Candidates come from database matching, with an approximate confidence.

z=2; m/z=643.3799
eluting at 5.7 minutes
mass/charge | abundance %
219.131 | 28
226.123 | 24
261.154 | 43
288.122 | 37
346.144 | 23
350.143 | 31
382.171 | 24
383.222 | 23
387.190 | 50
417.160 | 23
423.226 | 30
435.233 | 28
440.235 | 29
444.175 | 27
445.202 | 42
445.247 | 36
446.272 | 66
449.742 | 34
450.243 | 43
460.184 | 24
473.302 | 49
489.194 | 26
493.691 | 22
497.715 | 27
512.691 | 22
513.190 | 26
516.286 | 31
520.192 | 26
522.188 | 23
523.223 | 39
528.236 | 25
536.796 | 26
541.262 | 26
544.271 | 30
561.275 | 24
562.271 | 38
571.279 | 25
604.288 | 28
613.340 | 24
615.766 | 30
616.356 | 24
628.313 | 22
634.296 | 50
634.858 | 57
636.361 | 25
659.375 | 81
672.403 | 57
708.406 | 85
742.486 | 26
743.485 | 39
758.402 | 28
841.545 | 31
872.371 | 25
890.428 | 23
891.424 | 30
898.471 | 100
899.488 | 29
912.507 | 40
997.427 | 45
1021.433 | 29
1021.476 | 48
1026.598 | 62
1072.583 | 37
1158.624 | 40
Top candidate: KDNSVVAVVINK
Match confidence: good, 90%
Modifications: none
Formula: C56H100N16O18
Monoisotopic mass: 1284.7402 Da
Error: +4.0 ppm
Backbone bonds with an ion: 5 of 11
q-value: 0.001
Protein's organism: Acetivibrio thermocellus
Observed mass: 1284.745 Da
Explained peaks: 261.154 -> y_2+, 445.202 -> b_4+, 473.302 -> y_4+, 544.271 -> b_5+, 634.858 -> p-NH3++, 742.486 -> y_7+, 841.545 -> y_8+, 912.507 -> b_9+

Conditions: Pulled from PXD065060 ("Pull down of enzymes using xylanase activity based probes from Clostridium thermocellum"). This one is from Acetivibrio thermocellus DSM 2360. The sample: strain: DSM 2360; material: secretome; medium: MTC medium with cellobiose. The digestion used trypsin. Measured on timsTOF HT.